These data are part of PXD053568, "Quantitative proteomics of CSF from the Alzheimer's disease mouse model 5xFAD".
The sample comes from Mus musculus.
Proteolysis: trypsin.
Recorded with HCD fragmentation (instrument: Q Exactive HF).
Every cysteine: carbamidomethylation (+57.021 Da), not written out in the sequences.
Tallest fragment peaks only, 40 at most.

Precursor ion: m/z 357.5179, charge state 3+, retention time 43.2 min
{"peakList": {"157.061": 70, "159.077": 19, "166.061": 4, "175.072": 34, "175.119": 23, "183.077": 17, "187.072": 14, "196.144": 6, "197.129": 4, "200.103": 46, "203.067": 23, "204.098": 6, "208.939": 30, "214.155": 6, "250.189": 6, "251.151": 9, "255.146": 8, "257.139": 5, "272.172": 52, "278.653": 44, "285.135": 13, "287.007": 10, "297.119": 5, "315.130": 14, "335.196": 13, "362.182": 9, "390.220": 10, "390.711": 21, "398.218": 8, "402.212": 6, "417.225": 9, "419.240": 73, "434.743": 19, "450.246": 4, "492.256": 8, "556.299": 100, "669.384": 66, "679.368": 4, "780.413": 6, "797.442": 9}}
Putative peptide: SDAQIHFPR, probability 99%
Matched intensity: 76%
Bonds covered: 8 of 8
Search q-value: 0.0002
Source protein: Serpina1 DOM-7 (Serpina1d, A0A2P9DUN6)
Location: 300-308
Measured neutral mass: 1069.532 Da
Fragment matches:
- DA-CO internal, 159.077
- a2, 175.072
- y1, 175.119
- DA internal, 187.072
- AQ internal, 200.103
- b2, 203.067
- IH internal, 251.151
- y2-NH3, 255.146
- HF-CO internal, 257.139
- y2, 272.172
- y4^2, 278.653
- HF internal, 285.135
- DAQ internal, 315.130
- y5^2, 335.196
- y6-NH3^2, 390.711
- IHF internal, 398.218
- y3-NH3, 402.212
- y3, 419.240
- y7^2, 434.743
- AQIH internal, 450.246
- y8^2, 492.256
- y4, 556.299
- y5, 669.384
- y6-NH3, 780.413
- y6, 797.442